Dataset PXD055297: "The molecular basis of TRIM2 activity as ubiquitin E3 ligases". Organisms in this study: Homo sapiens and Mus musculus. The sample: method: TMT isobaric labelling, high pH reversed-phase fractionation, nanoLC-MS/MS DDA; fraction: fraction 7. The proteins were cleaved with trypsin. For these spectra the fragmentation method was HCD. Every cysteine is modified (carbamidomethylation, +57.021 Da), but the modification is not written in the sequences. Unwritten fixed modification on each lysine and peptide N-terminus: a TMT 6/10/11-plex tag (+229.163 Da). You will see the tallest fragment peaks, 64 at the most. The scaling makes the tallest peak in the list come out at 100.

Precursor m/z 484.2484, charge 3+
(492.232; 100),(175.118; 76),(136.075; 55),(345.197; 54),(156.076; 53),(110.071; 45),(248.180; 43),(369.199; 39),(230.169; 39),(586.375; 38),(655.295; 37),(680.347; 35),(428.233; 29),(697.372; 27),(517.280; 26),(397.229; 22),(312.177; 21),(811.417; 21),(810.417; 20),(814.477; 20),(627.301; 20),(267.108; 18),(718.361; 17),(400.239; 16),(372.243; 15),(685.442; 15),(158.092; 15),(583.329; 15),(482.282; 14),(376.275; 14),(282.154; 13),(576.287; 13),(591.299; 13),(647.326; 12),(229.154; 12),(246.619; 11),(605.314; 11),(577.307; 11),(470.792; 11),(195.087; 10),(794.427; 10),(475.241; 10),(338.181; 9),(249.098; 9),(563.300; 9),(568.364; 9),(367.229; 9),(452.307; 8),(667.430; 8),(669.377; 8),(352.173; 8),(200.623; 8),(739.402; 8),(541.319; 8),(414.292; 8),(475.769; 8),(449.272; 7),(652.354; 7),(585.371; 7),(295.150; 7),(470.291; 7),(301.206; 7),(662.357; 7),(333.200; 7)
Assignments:
  110.071 imm H
  136.075 imm Y
  158.092 y1-NH3
  175.118 y1
  230.169 whole tag
  338.181 y2
  345.197 b1
  428.233 b2-CH4SO
  475.241 y3
  492.232 b2
  541.319 b3-CH4SO
  576.287 y4
  605.314 b3
  647.326 y5
  669.377 b4-CH4SO
  718.361 y6
Candidates, best first:
1. DM(+15.99)LQAATHYR (prob. 99%)
Calculated monoisotopic mass: 1449.7237 Da
Precursor error: -0.3 ppm
Explained intensity: 39%
Bond coverage: 9 of 9
From protein: Nuclear pore complex protein Nup133 (Nup133, Q8R0G9)
Location: 733-742
Organism: Mus musculus
Residues the ladder does not order: none
Apparently also in the isolation window: DM(+15.99)YVNTIGHR [z=3] - y2 312.177, y3 369.199, y4 482.282, y5 583.329, b3 655.295, y6 697.372